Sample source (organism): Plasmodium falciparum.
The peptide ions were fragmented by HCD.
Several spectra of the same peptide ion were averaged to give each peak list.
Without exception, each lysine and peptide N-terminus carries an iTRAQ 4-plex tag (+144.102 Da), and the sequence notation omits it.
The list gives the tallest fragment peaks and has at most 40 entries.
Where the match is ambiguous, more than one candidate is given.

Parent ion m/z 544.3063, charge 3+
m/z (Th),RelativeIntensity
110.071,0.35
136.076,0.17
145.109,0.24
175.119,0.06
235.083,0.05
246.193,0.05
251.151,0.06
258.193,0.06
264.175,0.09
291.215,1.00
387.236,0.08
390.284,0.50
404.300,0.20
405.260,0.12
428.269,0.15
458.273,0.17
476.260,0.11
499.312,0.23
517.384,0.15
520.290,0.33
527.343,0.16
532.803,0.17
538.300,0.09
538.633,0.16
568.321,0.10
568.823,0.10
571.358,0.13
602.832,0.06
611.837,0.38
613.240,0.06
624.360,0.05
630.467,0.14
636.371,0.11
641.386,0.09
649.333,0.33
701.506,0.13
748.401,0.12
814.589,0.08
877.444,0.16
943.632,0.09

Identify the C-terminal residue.
The residue is lysine (K).

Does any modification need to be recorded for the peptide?
The answer is no.

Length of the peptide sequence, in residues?
The peptide is 11 residues long.

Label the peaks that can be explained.
y1 291.215 | y2 390.284 | immonium H 110.071 | b4 649.333 | b3 520.290 | cleaved tag 145.109 | y3 527.343 | precursor-NH3³⁺ 538.633 | b6 877.444 | b5 748.401 | b2 405.260 | precursor-H2O³⁺ 538.300 | y4 641.386 | y3²⁺ 264.175 | b1 258.193 | y4-NH3 624.360

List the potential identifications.
  LFDEVELNHVK - 99%